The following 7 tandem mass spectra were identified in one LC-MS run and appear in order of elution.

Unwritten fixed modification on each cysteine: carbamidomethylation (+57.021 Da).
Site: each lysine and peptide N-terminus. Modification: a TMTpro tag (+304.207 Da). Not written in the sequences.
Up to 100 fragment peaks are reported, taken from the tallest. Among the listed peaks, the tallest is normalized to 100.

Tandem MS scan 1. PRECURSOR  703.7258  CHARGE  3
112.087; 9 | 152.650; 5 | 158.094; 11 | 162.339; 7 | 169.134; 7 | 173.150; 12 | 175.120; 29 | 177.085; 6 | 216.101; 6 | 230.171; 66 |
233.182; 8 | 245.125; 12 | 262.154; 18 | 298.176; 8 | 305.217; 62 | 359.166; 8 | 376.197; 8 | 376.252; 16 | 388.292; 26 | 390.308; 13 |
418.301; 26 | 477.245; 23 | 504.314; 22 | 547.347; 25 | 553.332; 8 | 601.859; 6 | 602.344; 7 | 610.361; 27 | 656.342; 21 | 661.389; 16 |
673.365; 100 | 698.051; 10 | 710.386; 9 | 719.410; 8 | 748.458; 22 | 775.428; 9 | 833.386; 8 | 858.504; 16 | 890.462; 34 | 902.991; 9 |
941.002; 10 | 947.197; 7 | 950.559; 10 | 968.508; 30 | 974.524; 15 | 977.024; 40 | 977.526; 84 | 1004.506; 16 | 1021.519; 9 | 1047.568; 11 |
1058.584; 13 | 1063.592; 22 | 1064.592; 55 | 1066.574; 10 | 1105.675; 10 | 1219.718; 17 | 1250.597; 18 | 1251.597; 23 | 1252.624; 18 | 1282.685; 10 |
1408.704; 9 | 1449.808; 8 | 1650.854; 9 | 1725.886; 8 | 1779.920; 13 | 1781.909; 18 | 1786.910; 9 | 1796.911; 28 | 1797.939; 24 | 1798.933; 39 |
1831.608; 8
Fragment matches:
- R-NH3 immonium, 112.087
- y1-NH3, 158.094
- y1, 175.120
- y2-NH3, 245.125
- y2, 262.154
- int(PVT), 298.176
- intact tag, 305.217
- y3-NH3, 359.166
- y3, 376.197
- a1, 390.308
- b1, 418.301
- y4, 477.245
- b2, 547.347
- y8++, 610.361
- y6-NH3, 656.342
- b3, 661.389
- y6, 673.365
- parent-NH3+++, 698.051
- b4, 775.428
- b5, 890.462
- b6, 1004.506
- y7, 1105.675
- y8, 1219.718
Candidate: LENNDNKPVTNSR (99%)
Formula: C76[13C]14H151N23[15N]4O30
Share of listed intensity explained: 38%
Bond coverage: 11 of 12

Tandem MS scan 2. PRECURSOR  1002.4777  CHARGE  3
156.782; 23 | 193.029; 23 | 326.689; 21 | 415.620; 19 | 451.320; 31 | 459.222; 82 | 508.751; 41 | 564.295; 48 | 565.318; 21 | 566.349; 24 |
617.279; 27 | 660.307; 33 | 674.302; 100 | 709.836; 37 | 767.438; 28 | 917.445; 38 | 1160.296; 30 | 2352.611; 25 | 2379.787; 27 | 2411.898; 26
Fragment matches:
- y1, 451.320
- b6++, 459.222
- b7++, 508.751
- b3, 564.295
- y2, 566.349
- b9++, 617.279
- b10++, 674.302
Candidate: GSDHTDVCGNVVGSSGGSSSSGGSDK (90%)
Formula: C106[13C]14H195N33[15N]4O50S
Share of listed intensity explained: 50%
Bond coverage: 7 of 25

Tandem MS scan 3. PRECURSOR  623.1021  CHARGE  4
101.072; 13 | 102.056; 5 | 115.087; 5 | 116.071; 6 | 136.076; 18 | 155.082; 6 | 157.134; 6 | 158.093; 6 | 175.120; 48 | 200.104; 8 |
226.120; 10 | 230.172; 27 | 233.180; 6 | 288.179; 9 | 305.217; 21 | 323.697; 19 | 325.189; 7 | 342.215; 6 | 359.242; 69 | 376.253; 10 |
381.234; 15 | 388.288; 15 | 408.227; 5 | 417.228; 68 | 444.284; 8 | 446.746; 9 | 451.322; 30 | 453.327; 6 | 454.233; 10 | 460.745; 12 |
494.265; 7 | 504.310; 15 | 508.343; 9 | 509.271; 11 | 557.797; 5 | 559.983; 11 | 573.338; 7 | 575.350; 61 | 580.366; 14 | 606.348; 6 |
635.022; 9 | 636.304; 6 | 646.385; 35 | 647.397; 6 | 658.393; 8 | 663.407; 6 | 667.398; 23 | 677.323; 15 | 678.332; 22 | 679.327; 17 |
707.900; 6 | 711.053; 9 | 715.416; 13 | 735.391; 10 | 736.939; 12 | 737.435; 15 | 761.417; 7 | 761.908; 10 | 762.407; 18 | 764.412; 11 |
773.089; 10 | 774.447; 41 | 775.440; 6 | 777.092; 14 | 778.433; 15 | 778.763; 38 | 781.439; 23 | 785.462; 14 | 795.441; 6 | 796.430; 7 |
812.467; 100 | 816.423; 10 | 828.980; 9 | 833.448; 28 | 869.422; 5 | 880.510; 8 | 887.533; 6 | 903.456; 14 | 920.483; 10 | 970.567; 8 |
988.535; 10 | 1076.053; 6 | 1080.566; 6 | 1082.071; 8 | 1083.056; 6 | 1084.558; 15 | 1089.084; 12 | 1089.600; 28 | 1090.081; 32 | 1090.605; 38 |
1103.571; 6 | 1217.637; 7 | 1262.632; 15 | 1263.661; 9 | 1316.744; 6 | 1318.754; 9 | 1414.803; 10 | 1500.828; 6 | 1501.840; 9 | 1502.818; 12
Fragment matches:
- Q immonium, 101.072
- E immonium, 102.056
- y1-NH3, 158.093
- y1, 175.120
- int(PGA), 226.120
- intact tag, 305.217
- y3-NH3, 342.215
- y3, 359.242
- b4-H2O++, 408.227
- b4++, 417.228
- int(PGALD), 454.233
- b5++, 460.745
- b6++, 509.271
- b7++, 557.797
- b9+++, 559.983
- b2-NH3, 573.338
- b12+++, 635.022
- y6, 658.393
- b14+++, 711.053
- y7, 715.416
- y11++, 736.939
- y11++ isotope, 737.435
- y12++, 785.462
- y8-NH3, 795.441
- y8, 812.467
- b4-NH3, 816.423
- y13++, 828.980
- b4, 833.448
- b5-NH3, 903.456
- b5, 920.483
Candidate: REQDSPPMKPGALDAIR (99%)
Formula: C95[13C]14H183N27[15N]4O32S
Share of listed intensity explained: 37%
Bond coverage: 10 of 16
Likely also present: AAGAAQLTVNSEK (3+, m/z 623.37): y1 451.322, b3 504.310, b4 575.350, y2 580.366, b5 646.385, y3 667.398, b6 774.447, y4 781.439, y5 880.510, b7 887.533

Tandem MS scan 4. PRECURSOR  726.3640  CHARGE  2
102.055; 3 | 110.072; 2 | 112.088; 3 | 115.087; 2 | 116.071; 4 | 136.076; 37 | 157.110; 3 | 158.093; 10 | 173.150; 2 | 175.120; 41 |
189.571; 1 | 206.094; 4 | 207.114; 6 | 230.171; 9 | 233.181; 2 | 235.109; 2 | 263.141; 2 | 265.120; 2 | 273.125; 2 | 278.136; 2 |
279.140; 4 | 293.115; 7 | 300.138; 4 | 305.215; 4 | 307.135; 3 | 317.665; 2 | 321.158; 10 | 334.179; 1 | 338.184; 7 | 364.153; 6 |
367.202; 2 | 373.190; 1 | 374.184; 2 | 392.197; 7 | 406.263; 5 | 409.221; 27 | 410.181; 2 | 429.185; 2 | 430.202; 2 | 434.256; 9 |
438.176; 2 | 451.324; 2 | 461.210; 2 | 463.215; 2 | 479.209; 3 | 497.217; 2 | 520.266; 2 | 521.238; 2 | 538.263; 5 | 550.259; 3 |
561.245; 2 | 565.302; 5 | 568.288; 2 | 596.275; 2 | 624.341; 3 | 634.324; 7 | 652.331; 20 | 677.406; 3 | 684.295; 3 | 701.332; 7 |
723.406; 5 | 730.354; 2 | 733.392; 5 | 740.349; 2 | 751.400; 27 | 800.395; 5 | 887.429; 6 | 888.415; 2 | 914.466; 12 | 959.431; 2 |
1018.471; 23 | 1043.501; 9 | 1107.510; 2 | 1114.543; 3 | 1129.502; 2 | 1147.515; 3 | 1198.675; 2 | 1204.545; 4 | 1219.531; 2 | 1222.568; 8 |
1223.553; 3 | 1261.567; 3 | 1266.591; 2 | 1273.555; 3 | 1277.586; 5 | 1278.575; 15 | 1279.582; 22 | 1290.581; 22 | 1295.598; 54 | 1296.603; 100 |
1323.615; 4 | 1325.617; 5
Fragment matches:
- E immonium, 102.055
- R-NH3 immonium, 112.088
- Y immonium, 136.076
- y1-H2O, 157.110
- y1-NH3, 158.093
- y1, 175.120
- int(AY-CO), 207.114
- int(AY), 235.109
- int(VY), 263.141
- int(YE-CO), 265.120
- int(YE), 293.115
- intact tag, 305.215
- y2-NH3, 321.158
- y2, 338.184
- int(YEA), 364.153
- y3-NH3, 392.197
- a1, 406.263
- y3, 409.221
- b1, 434.256
- y4-NH3, 521.238
- y4, 538.263
- b2, 565.302
- a3, 624.341
- b3-H2O, 634.324
- b3, 652.331
- y5-NH3, 684.295
- y5, 701.332
- a4, 723.406
- b4-H2O, 733.392
- b4, 751.400
- y6, 800.395
- y7, 887.429
- b5, 914.466
- y8, 1018.471
- b6, 1043.501
- b7, 1114.543
Candidate: EMSVYEAYR (99%)
Formula: C58[13C]7H99N13[15N]2O20S
Share of listed intensity explained: 49%
Bond coverage: 8 of 8

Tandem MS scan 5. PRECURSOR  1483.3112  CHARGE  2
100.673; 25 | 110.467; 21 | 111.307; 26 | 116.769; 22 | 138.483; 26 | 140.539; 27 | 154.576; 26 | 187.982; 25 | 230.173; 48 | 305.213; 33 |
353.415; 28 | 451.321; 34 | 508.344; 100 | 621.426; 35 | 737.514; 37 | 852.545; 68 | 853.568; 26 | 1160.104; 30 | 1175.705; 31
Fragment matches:
- intact tag, 305.213
- y1, 451.321
- y2, 508.344
- y3, 621.426
- b1, 737.514
- b2, 852.545
Candidate: KDHADVSNQLYACYAIGK (90%)
Formula: C113[13C]21H212N28[15N]6O38S
Share of listed intensity explained: 46%
Bond coverage: 5 of 17

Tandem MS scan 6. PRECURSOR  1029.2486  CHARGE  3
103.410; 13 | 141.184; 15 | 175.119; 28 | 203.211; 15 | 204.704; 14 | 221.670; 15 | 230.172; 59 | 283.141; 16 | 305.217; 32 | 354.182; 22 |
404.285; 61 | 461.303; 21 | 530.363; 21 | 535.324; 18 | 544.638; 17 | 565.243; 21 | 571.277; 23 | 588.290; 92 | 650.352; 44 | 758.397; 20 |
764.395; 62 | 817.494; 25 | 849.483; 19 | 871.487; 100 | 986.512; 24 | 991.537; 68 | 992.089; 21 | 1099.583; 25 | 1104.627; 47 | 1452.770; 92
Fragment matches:
- y1, 175.119
- int(PAN), 283.141
- intact tag, 305.217
- b1, 404.285
- int(PK), 530.363
- b2, 535.324
- y5-NH3, 571.277
- y5, 588.290
- b3, 650.352
- y7, 758.397
- b4, 764.395
- b9++, 817.494
- y8, 871.487
- y9, 986.512
- b6, 991.537
- y10, 1099.583
- y13, 1452.770
Candidate: VMDNLNLPKPQQIDIAVPANMR (99%)
Formula: C123[13C]14H231N33[15N]4O38S2
Share of listed intensity explained: 71%
Bond coverage: 12 of 21

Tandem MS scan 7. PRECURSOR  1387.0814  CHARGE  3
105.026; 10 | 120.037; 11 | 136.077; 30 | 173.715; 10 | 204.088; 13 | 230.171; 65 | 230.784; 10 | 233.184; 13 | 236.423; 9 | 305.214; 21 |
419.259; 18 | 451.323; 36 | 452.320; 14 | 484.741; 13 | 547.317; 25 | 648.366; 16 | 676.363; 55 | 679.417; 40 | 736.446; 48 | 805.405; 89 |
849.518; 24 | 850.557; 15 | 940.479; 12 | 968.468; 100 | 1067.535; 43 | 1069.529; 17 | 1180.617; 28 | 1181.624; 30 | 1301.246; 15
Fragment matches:
- Y immonium, 136.077
- intact tag, 305.214
- b2, 419.259
- y1, 451.323
- b3, 547.317
- a4, 648.366
- b4, 676.363
- y3, 679.417
- y4, 736.446
- b5, 805.405
- y5, 849.518
- a6, 940.479
- b6, 968.468
- b7, 1067.535
- b8, 1180.617
- b8 isotope, 1181.624
Candidate: GGQEEYVLSYEPVNQQEVNYTRPVIILGPMK (90%)
Formula: C175[13C]14H298N42[15N]4O56S
Share of listed intensity explained: 74%
Bond coverage: 11 of 30

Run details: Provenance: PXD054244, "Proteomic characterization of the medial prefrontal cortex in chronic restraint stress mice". Organism: Mus musculus. Chronic restraint stress was used to model depression in mice, and proteins of the medial prefrontal cortex were compared between stressed and control mice by TMT-labelled quantitative proteomics. Differential proteins were analysed for functional enrichment, pointing to synaptic function, autophagy and Wnt2b/beta-catenin signalling. Experimental condition: material: medial prefrontal cortex. Proteolytic enzyme: trypsin. Which instrument? Orbitrap Fusion Lumos.